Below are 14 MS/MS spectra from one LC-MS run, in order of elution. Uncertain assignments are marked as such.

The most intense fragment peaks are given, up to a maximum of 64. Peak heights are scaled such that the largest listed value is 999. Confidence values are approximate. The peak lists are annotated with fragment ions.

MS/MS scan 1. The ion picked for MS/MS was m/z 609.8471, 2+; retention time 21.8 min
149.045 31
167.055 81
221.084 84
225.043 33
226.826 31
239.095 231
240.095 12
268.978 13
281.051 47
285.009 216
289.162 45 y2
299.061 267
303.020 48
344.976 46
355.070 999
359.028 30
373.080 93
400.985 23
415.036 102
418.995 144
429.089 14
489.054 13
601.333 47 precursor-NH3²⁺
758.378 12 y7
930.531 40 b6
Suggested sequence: (tmtpro)-RPVTGN(deam)NR 40% or something else 60%

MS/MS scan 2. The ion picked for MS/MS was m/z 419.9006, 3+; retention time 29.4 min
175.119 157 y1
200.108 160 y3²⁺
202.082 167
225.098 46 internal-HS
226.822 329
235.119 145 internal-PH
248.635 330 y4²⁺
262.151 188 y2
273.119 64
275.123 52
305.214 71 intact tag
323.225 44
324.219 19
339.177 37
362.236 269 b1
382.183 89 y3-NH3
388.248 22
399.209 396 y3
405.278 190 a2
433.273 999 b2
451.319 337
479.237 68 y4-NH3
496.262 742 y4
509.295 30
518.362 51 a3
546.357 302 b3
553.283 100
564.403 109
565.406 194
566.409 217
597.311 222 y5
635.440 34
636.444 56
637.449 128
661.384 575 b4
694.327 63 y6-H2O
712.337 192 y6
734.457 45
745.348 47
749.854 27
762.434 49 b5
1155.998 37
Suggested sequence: (tmtpro)-GAIN(deam)TPHSR 99%
Theoretical neutral mass: 1256.6798 Da
Share of listed intensity explained: 72%
Residues the ladder does not order: none

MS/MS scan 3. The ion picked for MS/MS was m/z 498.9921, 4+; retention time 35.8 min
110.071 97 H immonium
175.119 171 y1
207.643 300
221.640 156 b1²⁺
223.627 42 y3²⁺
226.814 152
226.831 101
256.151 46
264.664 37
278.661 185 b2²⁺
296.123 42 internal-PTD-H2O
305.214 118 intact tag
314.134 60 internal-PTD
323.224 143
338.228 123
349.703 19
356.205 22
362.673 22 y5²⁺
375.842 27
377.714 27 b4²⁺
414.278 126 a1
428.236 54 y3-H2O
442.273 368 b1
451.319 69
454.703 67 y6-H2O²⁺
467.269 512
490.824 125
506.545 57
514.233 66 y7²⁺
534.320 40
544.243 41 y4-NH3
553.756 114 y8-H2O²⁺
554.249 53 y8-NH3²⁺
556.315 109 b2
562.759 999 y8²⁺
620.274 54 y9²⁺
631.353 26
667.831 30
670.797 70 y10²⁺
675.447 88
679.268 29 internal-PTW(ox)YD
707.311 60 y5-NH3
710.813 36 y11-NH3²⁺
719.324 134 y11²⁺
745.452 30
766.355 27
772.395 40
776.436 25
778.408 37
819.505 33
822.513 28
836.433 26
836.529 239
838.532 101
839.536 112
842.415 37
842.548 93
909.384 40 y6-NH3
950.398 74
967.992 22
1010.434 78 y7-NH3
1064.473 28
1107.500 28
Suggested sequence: (tmtpro)-HNPTDPTW(ox)YDRDR 75% or something else 25%

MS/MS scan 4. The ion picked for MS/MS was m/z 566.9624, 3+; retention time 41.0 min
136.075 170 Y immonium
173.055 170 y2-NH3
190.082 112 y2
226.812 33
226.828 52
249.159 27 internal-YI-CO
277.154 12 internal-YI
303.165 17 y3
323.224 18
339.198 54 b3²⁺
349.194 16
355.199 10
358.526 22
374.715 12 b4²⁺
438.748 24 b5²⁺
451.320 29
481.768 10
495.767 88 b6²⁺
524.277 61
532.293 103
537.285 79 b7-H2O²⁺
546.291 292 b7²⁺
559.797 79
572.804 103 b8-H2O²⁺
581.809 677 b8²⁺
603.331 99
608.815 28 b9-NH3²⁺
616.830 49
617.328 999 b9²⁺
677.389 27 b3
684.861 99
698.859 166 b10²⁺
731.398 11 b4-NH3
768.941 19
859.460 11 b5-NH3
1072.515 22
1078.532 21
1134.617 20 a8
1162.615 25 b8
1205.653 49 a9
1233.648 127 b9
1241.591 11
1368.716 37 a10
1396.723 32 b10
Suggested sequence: (tmtpro)-RTDAQNTAAYIGN 99%
Theoretical neutral mass: 1697.8658 Da
Share of listed intensity explained: 82%
Residues the ladder does not order: R1-D3, G12-N13

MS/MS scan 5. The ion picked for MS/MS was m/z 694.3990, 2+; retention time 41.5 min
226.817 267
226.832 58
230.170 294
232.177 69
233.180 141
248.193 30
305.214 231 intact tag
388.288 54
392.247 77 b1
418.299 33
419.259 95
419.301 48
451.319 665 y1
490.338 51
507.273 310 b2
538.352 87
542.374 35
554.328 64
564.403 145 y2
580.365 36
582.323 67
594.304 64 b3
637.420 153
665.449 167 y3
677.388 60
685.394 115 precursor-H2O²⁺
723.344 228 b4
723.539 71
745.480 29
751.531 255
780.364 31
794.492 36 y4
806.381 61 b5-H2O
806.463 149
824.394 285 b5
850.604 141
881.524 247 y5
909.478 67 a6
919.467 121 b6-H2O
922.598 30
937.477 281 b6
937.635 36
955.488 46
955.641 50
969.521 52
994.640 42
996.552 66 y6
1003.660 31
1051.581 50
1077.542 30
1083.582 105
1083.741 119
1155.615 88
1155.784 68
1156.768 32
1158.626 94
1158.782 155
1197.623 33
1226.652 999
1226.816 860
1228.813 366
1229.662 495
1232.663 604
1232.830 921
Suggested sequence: (tmtpro)-SN(deam)SETIK(tmtpro) 99%
Theoretical neutral mass: 1386.7852 Da
Share of listed intensity explained: 29%
Residues the ladder does not order: none

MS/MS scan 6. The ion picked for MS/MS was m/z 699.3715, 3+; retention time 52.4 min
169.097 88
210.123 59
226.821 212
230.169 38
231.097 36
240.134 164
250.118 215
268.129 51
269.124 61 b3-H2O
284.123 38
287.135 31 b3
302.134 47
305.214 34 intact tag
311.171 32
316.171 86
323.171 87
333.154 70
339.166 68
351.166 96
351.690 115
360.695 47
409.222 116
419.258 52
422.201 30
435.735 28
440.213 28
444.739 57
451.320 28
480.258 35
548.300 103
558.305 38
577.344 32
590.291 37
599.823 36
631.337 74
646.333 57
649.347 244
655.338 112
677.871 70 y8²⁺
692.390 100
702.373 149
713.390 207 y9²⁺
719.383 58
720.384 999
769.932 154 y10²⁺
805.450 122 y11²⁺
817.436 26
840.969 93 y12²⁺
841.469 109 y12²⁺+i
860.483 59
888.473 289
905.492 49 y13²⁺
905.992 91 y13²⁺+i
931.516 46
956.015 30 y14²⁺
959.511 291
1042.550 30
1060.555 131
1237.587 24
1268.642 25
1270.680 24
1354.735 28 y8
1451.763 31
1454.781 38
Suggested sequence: NATEAALAEVNNQYK(tmtpro)R 90%
Theoretical neutral mass: 2095.0983 Da
Share of listed intensity explained: 18%
Residues the ladder does not order: N1-A2, E9-R16

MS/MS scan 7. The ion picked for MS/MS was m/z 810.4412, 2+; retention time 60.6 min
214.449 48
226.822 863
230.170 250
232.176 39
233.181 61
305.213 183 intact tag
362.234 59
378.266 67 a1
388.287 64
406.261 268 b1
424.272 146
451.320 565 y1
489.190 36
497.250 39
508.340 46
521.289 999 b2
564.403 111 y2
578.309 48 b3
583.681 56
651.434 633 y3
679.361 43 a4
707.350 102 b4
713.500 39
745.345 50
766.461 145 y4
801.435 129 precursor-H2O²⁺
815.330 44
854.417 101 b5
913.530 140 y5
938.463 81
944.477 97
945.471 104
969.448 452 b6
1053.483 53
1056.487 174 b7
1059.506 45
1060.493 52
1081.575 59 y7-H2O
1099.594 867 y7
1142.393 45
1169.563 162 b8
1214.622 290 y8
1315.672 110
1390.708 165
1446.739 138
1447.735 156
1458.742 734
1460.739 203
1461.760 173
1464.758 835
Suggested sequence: (tmtpro)-TN(deam)GEFDSLK(tmtpro) 99%
Theoretical neutral mass: 1618.8699 Da
Share of listed intensity explained: 53%
Residues the ladder does not order: none

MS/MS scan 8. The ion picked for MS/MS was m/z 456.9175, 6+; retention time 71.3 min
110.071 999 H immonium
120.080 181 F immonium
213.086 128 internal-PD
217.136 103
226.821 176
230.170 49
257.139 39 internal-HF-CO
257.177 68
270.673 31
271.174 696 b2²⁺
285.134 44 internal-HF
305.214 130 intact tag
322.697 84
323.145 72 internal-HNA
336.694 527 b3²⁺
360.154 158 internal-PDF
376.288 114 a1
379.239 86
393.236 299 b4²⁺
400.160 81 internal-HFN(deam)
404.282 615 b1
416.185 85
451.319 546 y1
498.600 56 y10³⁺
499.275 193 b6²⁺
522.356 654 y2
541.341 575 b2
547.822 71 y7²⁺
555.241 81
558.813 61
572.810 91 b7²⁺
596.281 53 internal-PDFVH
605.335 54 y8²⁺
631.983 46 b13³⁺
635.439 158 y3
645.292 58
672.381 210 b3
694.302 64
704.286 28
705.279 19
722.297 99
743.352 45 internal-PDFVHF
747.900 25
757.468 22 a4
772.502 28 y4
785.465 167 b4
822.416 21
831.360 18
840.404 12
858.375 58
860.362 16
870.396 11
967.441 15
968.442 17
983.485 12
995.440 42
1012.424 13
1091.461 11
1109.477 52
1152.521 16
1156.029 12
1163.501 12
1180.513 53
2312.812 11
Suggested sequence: (tmtpro)-VHMLPDFVHFN(deam)HNAHIAK(tmtpro) 90% or (tmtpro)-VHMLPDFVHFNHN(deam)AHIAK(tmtpro) 10%
The doubt is over which residue is modified.
Theoretical neutral mass: 2735.4615 Da
Share of listed intensity explained: 82%
Residues the ladder does not order: P5-D6, H9-F10, H12-N13

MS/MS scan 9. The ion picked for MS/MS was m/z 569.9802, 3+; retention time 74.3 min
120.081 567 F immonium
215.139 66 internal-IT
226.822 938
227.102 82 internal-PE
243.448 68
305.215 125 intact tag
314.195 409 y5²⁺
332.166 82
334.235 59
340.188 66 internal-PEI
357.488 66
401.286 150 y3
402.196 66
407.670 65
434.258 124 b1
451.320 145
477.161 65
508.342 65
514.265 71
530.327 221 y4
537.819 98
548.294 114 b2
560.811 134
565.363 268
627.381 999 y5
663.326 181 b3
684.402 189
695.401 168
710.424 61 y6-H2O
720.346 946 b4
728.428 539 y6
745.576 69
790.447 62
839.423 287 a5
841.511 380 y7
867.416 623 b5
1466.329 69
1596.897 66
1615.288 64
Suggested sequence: (tmtpro)-ENN(deam)GFITPEIIR 95%
Theoretical neutral mass: 1706.9164 Da
Share of listed intensity explained: 67%
Residues the ladder does not order: I10-R12

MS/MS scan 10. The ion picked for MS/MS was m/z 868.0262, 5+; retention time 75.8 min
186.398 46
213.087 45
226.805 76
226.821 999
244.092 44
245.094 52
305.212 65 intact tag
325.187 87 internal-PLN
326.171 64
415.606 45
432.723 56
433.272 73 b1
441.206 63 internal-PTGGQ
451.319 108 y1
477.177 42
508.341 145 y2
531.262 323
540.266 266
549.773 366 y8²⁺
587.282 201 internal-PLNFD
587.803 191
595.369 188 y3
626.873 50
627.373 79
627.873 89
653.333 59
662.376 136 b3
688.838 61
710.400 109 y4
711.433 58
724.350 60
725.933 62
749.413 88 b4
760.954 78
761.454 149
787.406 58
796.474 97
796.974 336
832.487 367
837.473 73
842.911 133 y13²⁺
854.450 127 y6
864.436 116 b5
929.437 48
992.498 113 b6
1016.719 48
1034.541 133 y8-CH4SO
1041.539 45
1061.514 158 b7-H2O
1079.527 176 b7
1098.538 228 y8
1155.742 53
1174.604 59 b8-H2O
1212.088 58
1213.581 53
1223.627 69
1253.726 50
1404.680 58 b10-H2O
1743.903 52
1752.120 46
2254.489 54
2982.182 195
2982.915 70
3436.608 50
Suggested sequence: (tmtpro)-QTQSDQSIETLPTGGQSTAIDSTPLNFDPM(ox)GSDSGK(tmtpro) isolated at M+1 85% or something else 15%
Theoretical neutral mass: 4334.0993 Da
Share of listed intensity explained: 38%
Residues the ladder does not order: T2-Q3, I8-T23, P24-D28, P29-M30, G31-S32

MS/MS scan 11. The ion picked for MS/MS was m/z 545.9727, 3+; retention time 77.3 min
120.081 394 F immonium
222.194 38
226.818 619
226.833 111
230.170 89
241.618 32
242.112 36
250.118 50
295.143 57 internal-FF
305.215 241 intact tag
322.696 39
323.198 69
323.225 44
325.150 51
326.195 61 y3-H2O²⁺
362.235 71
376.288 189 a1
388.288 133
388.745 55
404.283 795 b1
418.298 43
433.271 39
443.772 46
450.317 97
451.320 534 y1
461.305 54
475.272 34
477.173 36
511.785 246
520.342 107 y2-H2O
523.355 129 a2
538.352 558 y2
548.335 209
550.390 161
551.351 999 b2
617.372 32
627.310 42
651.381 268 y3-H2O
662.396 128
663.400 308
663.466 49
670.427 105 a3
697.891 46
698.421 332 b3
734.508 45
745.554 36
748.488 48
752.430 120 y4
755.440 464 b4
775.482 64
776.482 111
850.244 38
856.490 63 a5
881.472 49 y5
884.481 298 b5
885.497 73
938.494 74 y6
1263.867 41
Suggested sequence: (tmtpro)-VFFGET(-h2o)MSK(tmtpro) 30% or (tmtpro)-VFFGETMS(-h2o)K(tmtpro) 10% or something else 60%
The doubt is over which residue is modified.

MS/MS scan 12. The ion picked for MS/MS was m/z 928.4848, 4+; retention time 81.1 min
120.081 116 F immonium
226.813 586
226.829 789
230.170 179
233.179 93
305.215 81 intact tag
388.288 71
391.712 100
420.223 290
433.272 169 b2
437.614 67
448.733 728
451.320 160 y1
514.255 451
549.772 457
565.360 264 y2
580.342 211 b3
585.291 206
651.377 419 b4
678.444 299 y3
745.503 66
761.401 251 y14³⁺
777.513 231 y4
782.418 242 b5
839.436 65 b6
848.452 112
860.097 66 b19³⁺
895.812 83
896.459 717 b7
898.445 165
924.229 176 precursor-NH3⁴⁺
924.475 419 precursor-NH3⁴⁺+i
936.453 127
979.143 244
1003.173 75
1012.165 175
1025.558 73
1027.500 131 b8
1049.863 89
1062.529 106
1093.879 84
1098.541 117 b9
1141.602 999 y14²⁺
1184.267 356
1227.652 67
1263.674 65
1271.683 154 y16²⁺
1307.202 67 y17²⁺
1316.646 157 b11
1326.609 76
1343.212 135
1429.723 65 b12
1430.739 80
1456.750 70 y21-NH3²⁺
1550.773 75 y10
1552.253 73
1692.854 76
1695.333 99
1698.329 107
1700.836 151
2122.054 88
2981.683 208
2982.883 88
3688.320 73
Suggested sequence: (tmtpro)-GAFAMGGMAAFIPSK(tmtpro)DEEHNNQVLNK(tmtpro) with a sodium ion in place of a proton (+21.982 Da); the site is not settled 90%

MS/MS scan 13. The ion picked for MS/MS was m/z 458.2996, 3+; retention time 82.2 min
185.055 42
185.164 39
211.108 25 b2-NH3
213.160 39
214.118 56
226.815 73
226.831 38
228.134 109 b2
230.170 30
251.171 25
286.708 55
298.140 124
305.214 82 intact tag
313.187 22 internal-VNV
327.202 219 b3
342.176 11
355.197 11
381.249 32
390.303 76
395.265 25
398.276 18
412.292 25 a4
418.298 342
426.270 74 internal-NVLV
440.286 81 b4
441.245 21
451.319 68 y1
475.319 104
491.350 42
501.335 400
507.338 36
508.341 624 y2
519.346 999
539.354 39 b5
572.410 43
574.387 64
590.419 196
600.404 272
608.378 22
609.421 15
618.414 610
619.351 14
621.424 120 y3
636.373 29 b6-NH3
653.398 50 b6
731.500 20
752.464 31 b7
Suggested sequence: LNVLVNVLGK(tmtpro) 99%
Theoretical neutral mass: 1371.8774 Da
Share of listed intensity explained: 29%
Residues the ladder does not order: L1-N2

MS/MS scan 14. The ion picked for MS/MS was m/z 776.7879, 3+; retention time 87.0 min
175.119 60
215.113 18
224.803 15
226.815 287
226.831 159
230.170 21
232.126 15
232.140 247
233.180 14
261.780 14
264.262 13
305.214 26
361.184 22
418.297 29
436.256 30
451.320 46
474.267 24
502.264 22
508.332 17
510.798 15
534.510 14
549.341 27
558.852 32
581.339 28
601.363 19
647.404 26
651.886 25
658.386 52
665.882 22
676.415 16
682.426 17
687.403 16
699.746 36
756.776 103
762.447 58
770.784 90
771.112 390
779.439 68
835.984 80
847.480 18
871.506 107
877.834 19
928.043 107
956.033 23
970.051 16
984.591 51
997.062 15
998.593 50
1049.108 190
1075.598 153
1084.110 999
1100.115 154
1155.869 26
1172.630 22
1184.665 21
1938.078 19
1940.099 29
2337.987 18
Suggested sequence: unassigned

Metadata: Digestion protease: trypsin. Spectra were acquired on Orbitrap Fusion Lumos.